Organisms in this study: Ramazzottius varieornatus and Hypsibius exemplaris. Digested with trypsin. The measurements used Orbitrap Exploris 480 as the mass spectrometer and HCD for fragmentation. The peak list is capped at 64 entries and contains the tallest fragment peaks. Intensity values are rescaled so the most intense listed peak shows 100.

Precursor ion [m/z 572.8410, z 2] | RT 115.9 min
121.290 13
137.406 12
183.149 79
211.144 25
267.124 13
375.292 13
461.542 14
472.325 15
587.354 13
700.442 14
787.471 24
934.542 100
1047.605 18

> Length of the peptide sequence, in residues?
Residue count: 10.

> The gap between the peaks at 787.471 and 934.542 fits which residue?
Observed 147.071, residue mass 147.068, matched to phenylalanine (F).

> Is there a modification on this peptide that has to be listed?
No, nothing to report.

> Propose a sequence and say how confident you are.
PIFSLDAILR
Assignment confidence: high, 99%

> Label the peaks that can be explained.
  472.325 y4
  587.354 y5
  700.442 y6
  787.471 y7
  934.542 y8
  211.144 b2
  183.149 a2

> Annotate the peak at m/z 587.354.
m/z 587.354 is due to y5, that is, the last 5 residues (DAILR), charge 1+.

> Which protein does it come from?
ATP synthase F(1) complex subunit gamma, mitochondrial (BV898_02880, A0A1W0X6F6, Hypsibius exemplaris), residues 197 to 206.